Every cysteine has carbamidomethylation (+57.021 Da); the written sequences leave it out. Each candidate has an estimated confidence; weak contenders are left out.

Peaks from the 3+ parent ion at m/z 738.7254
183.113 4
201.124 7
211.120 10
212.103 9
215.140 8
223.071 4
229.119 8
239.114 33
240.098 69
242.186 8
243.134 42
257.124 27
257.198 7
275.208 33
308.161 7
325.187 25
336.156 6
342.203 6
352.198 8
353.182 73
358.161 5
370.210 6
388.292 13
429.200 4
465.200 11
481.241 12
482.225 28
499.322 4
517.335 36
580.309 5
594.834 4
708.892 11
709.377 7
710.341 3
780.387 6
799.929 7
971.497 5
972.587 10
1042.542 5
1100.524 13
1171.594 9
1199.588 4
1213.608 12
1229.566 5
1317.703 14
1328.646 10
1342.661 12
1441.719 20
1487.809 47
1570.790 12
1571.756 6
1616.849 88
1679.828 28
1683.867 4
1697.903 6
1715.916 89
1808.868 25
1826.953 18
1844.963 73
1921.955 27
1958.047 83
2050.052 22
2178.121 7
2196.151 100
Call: QQLEVEAVETDRALDELKK
Confidence: firm
Mods: none | Chemical formula: C94H160N26O35 | Mass error: +0.2 ppm | Matched intensity: 77% | Bond coverage: 12 of 18 | Protein: Prefoldin subunit beta (pfdB, A0A060HM00) | Location: 5-23 | Species: Nitrososphaera viennensis | Neutral mass: 2213.154 Da | Order not fixed by the main ion series: T10-D11, R12-D15
Matched peaks: {"201.124": "internal EV-CO", "215.140": "internal LE-CO", "229.119": "internal EV", "239.114": "b2-H2O", "240.098": "b2-NH3", "242.186": "internal LK", "243.134": "internal LE", "257.124": "b2", "257.198": "y2-H2O", "275.208": "y2", "342.203": "internal LEV", "352.198": "b3-H2O", "353.182": "b3-NH3", "358.161": "internal EVE", "370.210": "b3", "388.292": "y3", "429.200": "internal EVEA", "481.241": "b4-H2O", "482.225": "b4-NH3", "499.322": "y4-H2O", "517.335": "y4", "580.309": "b5-H2O", "594.834": "y10++", "708.892": "y12++", "710.341": "b6-NH3", "780.387": "b7-H2O", "799.929": "y14-H2O++", "972.587": "y8", "1317.703": "y11", "1487.809": "y13", "1616.849": "y14", "1679.828": "b15-H2O", "1697.903": "y15-H2O", "1715.916": "y15", "1808.868": "b16-H2O", "1826.953": "y16-H2O", "1844.963": "y16", "1921.955": "b17-H2O", "1958.047": "y17", "2050.052": "b18-H2O"}

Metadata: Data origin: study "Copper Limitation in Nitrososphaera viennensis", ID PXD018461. The sample was taken from Nitrososphaera viennensis EN76. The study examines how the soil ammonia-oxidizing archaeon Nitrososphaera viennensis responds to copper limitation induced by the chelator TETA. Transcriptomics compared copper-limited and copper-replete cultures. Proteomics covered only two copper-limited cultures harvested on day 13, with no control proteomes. The sample: strain: EN76; material: cells; treatment: copper limitation (TETA chelator); time: 13 days; extract: TRIzol protein extract. Digestion was done with trypsin. Spectra from Q Exactive Plus. Fragment m/z values are singly charged equivalents where a charge could be assigned, and as recorded otherwise.